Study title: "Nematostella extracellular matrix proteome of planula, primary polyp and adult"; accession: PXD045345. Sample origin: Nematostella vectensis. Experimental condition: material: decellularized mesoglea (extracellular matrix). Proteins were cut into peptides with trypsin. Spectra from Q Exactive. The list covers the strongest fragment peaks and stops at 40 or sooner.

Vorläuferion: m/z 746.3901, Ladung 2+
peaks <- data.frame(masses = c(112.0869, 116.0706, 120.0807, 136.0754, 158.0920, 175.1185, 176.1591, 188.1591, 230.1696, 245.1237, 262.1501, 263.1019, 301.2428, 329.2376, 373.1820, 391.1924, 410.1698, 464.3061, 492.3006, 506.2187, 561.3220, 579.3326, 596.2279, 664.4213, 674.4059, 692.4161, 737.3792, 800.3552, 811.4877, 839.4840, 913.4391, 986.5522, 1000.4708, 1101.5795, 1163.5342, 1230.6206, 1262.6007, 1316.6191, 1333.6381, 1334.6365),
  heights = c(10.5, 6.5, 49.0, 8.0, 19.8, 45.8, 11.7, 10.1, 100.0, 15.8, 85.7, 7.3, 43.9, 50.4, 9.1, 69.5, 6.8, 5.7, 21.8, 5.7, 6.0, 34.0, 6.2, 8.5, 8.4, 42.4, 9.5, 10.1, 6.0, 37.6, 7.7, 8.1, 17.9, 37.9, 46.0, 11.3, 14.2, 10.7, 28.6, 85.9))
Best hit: [+229.1629]-VYSLFFDESR [99%]
Chemical formula: C67[13C]4H103N14[15N]O20
Precursor mass error: +3.2 ppm
Cleavages seen: 9 of 9
Assignments: tag ion 230.1696, y2 262.1501, y3 391.1924, b1 329.2376, imm F 120.0807, y9 1163.5342, y1 175.1185, a1 301.2428, b4 692.4161, b7 1101.5795, b5 839.4840, b3 579.3326, b2 492.3006, y1-17 158.0920, y8 1000.4708, y2-17 245.1237, b8 1230.6206, imm R-17 112.0869, y6 800.3552, p-18^2 737.3792, y3-18 373.1820, a4 664.4213, b4-18 674.4059, b6 986.5522, imm Y 136.0754, y7 913.4391, int(FD) 263.1019, int(FFD) 410.1698, b3-18 561.3220, a5 811.4877, a2 464.3061, y4 506.2187